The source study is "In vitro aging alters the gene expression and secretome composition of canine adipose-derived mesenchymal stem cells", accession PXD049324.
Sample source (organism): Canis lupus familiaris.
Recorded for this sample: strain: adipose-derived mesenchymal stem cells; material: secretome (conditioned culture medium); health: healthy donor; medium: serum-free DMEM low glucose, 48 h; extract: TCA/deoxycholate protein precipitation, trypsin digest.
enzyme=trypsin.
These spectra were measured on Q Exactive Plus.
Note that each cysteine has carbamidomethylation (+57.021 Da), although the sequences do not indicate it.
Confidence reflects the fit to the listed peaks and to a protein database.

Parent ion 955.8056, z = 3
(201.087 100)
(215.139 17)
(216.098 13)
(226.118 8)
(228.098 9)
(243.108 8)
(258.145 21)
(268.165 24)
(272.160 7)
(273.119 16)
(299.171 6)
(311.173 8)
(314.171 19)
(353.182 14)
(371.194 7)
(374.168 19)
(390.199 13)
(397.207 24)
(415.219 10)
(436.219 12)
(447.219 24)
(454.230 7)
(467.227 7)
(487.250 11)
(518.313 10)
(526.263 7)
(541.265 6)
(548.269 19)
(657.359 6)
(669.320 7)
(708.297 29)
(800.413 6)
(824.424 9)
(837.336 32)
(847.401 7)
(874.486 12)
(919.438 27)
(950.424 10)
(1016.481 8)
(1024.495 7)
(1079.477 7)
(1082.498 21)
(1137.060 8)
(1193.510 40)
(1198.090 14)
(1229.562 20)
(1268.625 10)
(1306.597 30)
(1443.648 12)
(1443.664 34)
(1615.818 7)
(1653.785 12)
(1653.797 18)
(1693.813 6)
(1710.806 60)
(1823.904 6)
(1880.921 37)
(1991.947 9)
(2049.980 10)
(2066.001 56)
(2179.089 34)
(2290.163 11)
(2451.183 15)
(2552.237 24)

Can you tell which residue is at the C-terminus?
K, lysine.

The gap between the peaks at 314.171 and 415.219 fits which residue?
The residue matching the gap of 101.048 is threonine (T), residue mass 101.048.

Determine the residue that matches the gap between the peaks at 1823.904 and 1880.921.
Observed difference: 57.017. Matching residue: glycine (G). Residue mass: 57.021.

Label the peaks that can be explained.
390.199 -> y3, 447.219 -> y4, 548.269 -> y5, 708.297 -> y6, 837.336 -> y7, 950.424 -> y8, 1079.477 -> y9, 1193.510 -> y10, 1306.597 -> y11, 1443.648 -> y12, 1653.785 -> y14, 1710.806 -> y15, 1823.904 -> y16, 1880.921 -> y17, 2066.001 -> y19, 2179.089 -> y20, 2451.183 -> y23, 2552.237 -> y24, 201.087 -> b2, 314.171 -> b3, 415.219 -> b4, 800.413 -> b8, 258.145 -> y2-H2O, 847.401 -> y15-NH3++, 1991.947 -> y18-NH3, 397.207 -> b4-H2O, 454.230 -> b5-H2O, 541.265 -> b6-H2O, 669.320 -> b7-H2O, 1024.495 -> b11-H2O, 215.139 -> int(IT), 216.098 -> int(SQ), 243.108 -> int(GQG), 268.165 -> int(IGP), 272.160 -> int(ITG), 273.119 -> int(GSQ), 299.171 -> int(QLG), 374.168 -> int(TGSQ)

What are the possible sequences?
EAITGSQLGQGIGPIHLNEIECTGNEK
Probability correct: 0.99

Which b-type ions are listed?
b2, b3, b4 and b8.

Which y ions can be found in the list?
y3, y4, y5, y6, y7, y8, y9, y10, y11, y12, y14, y15, y16, y17, y19, y20, y23 and y24.

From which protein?
Lysyl oxidase homolog (A0A8C0TG60), residues 405 to 431; the same sequence is also encoded elsewhere (other genes: 3).

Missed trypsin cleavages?
No.